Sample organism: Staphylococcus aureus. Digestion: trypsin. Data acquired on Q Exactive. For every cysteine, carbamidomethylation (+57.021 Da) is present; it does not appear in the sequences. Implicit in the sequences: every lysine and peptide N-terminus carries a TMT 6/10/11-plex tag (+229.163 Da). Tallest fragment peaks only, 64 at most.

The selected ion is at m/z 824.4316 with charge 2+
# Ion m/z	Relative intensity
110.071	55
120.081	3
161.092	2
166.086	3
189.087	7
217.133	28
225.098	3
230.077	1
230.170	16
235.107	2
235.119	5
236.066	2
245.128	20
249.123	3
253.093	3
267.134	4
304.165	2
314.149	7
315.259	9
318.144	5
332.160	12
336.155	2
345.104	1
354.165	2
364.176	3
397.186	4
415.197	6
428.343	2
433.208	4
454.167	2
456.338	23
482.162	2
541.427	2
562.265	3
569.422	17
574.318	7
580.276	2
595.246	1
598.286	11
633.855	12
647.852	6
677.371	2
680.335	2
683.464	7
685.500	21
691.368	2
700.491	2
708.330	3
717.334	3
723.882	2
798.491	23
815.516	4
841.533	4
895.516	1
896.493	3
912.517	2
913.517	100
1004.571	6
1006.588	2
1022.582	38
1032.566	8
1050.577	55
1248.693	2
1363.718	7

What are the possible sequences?
ILINDDHPFSTF
Estimated confidence: near certain

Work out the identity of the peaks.
m/z 110.071: immonium H
m/z 120.081: immonium F
m/z 161.092: internal-ST-CO
m/z 166.086: y1
m/z 189.087: internal-ST
m/z 217.133: internal-PF-CO
m/z 225.098: internal-DH-CO
m/z 230.077: internal-ND
m/z 230.170: intact tag
m/z 235.107: internal-FS
m/z 235.119: internal-HP
m/z 245.128: internal-PF
m/z 249.123: y2-H2O
m/z 253.093: internal-DH
m/z 267.134: y2
m/z 314.149: internal-PFS-H2O
m/z 315.259: a1
m/z 332.160: internal-PFS
m/z 336.155: y3-H2O
m/z 345.104: internal-NDD
m/z 354.165: y3
m/z 428.343: a2
m/z 433.208: internal-PFST
m/z 456.338: b2
m/z 482.162: internal-NDDH
m/z 541.427: a3
m/z 569.422: b3
m/z 574.318: b8^2+
m/z 580.276: y5-H2O
m/z 598.286: y5
m/z 647.852: b9^2+
m/z 683.464: b4
m/z 691.368: b10^2+
m/z 717.334: y6-H2O
m/z 798.491: b5
m/z 895.516: b6-H2O
m/z 896.493: b6-NH3
m/z 913.517: b6
m/z 1022.582: a7
m/z 1032.566: b7-H2O
m/z 1050.577: b7
m/z 1363.718: b10-H2O

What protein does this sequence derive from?
TIGR00282 family metallophosphoesterase (GAY51_07510, A0A6A9GUI5), residues 254 to 265 (not unique: other genes encoding it, 4).